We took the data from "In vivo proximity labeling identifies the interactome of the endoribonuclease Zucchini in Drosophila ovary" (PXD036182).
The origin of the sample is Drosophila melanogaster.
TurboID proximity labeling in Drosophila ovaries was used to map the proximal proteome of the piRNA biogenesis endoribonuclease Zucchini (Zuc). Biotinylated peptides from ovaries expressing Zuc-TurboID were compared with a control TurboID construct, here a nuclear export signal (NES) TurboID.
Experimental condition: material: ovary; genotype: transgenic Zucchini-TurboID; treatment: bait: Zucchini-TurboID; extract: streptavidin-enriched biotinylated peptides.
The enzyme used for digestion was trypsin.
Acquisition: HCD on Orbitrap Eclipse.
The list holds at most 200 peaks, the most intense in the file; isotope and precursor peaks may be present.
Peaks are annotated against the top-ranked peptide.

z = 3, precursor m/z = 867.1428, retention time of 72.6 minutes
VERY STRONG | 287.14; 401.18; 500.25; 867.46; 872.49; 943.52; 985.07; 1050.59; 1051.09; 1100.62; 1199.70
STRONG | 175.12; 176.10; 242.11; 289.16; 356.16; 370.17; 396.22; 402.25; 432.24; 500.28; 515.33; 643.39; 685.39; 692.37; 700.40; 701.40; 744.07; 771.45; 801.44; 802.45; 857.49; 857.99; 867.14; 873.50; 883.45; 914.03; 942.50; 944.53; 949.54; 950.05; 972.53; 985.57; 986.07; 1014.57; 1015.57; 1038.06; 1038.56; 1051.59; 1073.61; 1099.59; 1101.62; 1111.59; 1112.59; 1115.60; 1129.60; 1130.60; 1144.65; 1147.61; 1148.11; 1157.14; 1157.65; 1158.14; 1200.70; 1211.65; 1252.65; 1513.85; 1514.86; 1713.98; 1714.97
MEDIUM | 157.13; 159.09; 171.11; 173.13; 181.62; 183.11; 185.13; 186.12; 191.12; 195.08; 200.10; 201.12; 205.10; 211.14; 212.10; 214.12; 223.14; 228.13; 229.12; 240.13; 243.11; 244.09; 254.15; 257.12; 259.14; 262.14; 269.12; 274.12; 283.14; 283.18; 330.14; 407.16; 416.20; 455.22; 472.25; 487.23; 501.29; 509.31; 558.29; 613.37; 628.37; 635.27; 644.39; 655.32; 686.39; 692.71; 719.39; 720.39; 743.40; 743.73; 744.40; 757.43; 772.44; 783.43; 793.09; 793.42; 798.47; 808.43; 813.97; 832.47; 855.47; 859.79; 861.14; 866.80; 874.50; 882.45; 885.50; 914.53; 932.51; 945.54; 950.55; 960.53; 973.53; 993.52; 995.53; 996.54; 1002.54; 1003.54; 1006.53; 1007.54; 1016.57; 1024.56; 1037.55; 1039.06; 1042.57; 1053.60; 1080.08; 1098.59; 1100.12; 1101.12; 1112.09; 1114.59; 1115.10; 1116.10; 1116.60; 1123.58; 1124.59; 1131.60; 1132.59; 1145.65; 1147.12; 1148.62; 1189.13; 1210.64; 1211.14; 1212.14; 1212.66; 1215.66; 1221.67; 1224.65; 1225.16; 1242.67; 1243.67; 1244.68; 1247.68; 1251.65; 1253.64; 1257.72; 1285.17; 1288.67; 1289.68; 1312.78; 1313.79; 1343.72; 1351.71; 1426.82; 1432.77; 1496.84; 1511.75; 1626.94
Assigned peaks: y2 +DK (262.14) | y4 +GL (432.24) | y6 +PV (628.37) | y7 +G (685.39) | y8 +L (798.47) | y9 +S (885.50) | y10 +S (972.53) | y11 +K (1100.62) | y12 +V (1199.70) | y13 +I (1312.78) | y14 +N (1426.82) | y15 +S (1513.85) | y15(2+) (757.43) | y16 +I (1626.94) | y16(2+) (813.97) | y17 +S (1713.98) | y17(2+) (857.49) | y18(2+) +L (914.03) | y19(2+) +A (949.54) | y20(2+) +A (985.07) | y21(2+) +M (1050.59) | y22(2+) +V (1100.12) | y23(2+) +N (1157.14) | b2 +(cam)-TQ (287.14) | b3 +N (401.18) | b4 +V (500.25) | y15-NH3 (1496.84) | b2-H2O (269.12) | a2 (259.14) | a4 (472.25) | p-H2O(3+) (861.14) | p(3+) (867.14) | int(GPV) (254.15) | int(MAA) (274.12) | int(NVMA) (416.20) | y7 M+1 (686.39) | y17(2+) M+1 (857.99) | y18(2+) M+1 (914.53) | y19(2+) M+1 (950.05) | y19(2+) M+2 (950.55) | y10 M+1 (973.53) | y20(2+) M+1 (985.57) | y20(2+) M+2 (986.07) | y21(2+) M+1 (1051.09) | y21(2+) M+2 (1051.59) | y11 M+1 (1101.62) | y23(2+) M+1 (1157.65) | y23(2+) M+2 (1158.14) | y12 M+1 (1200.70) | y13 M+1 (1313.79) | y15 M+1 (1514.86) | y17 M+1 (1714.97)
What it could be:
  (cam)-TQNVMAALSISNIVKSSLGPVGLDK - low
Precursor neutral mass: 2598.407 Da